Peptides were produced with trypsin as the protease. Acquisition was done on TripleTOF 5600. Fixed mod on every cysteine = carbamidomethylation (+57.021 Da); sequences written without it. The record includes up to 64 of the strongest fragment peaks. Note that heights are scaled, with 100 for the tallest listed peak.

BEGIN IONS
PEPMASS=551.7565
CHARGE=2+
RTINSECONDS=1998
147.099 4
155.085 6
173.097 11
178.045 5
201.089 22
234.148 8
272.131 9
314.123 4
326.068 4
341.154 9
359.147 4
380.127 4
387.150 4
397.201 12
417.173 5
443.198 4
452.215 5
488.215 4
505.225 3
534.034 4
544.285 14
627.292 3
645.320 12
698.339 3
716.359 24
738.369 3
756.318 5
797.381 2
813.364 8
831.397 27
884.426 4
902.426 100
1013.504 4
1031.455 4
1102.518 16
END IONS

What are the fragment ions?
| m/z | ion |
|---|---|
| 201.089 | b2 |
| 234.148 | y2 |
| 387.150 | b4 |
| 397.201 | y3 |
| 443.198 | y8-NH3++ |
| 544.285 | y4 |
| 645.320 | y5 |
| 698.339 | y6-H2O |
| 716.359 | y6 |
| 813.364 | y7-H2O |
| 831.397 | y7 |
| 884.426 | y8-H2O |
| 902.426 | y8 |
| 1031.455 | y9 |

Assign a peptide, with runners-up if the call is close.
AEADATFYSK (0.99)

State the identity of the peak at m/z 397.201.
m/z 397.201: y3, the last 3 residues (YSK), charge 1+.

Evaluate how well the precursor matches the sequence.
The expected m/z is 551.7562, making the error +0.5 ppm.